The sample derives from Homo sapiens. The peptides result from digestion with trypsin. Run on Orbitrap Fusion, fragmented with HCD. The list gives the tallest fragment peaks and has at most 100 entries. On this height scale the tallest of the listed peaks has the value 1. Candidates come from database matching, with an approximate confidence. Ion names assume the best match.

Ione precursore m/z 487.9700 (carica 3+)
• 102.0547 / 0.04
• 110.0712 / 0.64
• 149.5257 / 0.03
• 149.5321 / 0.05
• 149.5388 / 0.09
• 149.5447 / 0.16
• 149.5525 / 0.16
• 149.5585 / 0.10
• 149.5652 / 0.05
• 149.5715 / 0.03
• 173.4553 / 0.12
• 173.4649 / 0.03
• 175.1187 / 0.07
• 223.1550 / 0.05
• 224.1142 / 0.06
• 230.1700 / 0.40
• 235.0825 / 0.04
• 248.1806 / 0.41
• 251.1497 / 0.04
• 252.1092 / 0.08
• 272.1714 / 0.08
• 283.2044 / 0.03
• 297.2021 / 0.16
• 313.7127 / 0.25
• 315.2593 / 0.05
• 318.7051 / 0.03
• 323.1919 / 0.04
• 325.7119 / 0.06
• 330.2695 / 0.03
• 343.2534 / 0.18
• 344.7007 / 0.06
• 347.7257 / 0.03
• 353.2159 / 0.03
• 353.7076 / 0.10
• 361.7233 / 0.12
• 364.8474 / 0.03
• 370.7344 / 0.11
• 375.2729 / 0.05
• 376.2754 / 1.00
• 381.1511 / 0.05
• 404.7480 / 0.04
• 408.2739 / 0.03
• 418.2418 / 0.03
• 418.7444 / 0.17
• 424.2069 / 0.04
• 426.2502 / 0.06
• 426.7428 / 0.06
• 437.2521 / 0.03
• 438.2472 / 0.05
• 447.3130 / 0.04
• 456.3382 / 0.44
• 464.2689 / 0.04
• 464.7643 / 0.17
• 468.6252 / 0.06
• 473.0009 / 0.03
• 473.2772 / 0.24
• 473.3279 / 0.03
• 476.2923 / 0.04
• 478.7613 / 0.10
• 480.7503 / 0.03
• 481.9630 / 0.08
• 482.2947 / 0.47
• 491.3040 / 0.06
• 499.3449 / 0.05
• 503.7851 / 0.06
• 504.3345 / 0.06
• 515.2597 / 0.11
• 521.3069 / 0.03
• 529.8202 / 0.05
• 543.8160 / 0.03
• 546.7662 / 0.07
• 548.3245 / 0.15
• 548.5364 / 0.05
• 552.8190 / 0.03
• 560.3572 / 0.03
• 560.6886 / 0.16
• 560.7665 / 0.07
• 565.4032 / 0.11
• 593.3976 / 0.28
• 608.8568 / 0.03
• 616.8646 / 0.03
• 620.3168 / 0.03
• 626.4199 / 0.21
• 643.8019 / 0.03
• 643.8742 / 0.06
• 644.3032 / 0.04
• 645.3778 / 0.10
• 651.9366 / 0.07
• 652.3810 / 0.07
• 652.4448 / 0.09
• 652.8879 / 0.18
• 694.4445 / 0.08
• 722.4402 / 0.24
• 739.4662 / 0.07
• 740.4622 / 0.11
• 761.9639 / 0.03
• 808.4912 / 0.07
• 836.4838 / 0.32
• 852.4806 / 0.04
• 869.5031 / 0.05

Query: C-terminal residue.
That is lysine (K).

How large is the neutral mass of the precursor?
Take the m/z, subtract 1.00728, multiply what remains by 3, and you get 1460.888 Da.

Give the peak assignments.
376.2754 (y1 +K(tmt)), 626.4199 (y3 +HL), 313.7127 (y3++), 740.4622 (y4 +N), 370.7344 (y4++), 869.5031 (y5 +E), 503.7851 (y6++ +H), 343.2534 (b1 +(tmt)-L), 456.3382 (b2 +L), 593.3976 (b3 +H), 297.2021 (b3++), 722.4402 (b4 +E), 361.7233 (b4++), 836.4838 (b5 +N), 418.7444 (b5++), 543.8160 (b7++ +HL), 852.4806 (y5-NH3), 426.2502 (y5-H2O++), 426.7428 (y5-NH3++), 478.7613 (b6-NH3++), 315.2593 (a1), 565.4032 (a3), 694.4445 (a4), 808.4912 (a5), 481.9630 (precursor-H2O+++), 482.2947 (precursor-NH3+++), 223.1550 (internal LH-CO), 224.1142 (internal NH-CO), 251.1497 (internal LH), 252.1092 (internal NH), 381.1511 (internal HEN), 102.0547 (E immonium), 110.0712 (H immonium), 230.1700 (whole tag)

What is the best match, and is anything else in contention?
(tmt)-LLHENHLK(tmt)
Reliability: confident
Alternative assignments: none

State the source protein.
Anoctamin-6 (ANO6, Q4KMQ2), residues 877 to 884.

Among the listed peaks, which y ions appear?
y1, y3, y4, y5 and y6.

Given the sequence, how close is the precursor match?
The calculated m/z is 487.9696, so the error is +0.8 ppm.